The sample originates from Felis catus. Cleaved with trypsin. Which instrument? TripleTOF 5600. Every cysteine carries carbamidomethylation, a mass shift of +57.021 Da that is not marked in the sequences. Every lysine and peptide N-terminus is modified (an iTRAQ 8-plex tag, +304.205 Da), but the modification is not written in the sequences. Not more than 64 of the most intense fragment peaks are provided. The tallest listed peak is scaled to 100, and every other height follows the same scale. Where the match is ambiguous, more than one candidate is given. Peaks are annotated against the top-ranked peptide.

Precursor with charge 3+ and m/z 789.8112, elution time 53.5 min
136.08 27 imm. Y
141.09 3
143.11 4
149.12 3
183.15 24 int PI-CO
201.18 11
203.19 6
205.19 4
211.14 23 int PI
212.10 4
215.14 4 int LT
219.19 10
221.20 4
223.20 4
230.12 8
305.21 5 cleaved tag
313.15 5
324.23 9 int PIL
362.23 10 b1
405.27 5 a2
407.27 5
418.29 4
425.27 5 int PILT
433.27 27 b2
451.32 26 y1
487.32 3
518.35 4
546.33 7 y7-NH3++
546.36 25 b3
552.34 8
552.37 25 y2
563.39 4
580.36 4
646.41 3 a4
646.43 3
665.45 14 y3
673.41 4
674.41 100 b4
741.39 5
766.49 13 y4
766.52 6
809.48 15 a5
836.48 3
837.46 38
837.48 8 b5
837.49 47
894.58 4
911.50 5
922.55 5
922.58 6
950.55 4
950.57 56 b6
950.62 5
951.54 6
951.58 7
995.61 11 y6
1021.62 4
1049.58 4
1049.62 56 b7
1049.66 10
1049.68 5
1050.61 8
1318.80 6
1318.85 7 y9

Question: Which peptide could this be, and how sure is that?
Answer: GALQYLVPILTQTLTK
ID confidence: 99%

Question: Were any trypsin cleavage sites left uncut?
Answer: No site was missed.

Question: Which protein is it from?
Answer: Importin N-terminal domain-containing protein (KPNB1, A0ABI7XTL7), residues 317 to 332.